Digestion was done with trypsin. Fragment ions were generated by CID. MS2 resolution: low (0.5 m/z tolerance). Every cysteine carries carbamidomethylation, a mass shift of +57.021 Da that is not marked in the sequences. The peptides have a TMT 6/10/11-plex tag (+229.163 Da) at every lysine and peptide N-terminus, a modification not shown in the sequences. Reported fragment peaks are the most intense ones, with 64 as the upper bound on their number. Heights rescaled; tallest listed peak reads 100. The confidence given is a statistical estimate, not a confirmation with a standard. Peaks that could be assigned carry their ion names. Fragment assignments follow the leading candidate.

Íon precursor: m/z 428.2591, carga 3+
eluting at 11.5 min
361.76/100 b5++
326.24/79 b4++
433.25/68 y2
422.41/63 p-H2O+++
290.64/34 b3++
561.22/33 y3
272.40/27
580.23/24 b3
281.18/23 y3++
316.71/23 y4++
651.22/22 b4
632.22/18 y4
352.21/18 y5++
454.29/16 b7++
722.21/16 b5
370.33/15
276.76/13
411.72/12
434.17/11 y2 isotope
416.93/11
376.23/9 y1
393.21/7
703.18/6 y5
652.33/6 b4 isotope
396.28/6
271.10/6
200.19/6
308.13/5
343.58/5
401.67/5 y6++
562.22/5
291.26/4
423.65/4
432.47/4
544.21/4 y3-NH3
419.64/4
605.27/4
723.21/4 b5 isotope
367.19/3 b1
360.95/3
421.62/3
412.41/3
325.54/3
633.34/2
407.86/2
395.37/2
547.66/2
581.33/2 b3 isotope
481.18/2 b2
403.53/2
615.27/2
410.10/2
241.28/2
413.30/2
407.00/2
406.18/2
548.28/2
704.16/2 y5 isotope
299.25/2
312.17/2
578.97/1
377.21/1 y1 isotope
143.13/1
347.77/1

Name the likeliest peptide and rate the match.
HNVAAQGK
P(correct): 99%

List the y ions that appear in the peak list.
y1, y2, y3, y4, y5 and y6.

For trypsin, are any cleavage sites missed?
No.

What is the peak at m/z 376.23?
What appears at m/z 376.23 is y1, namely the last residue (K), charge 1+.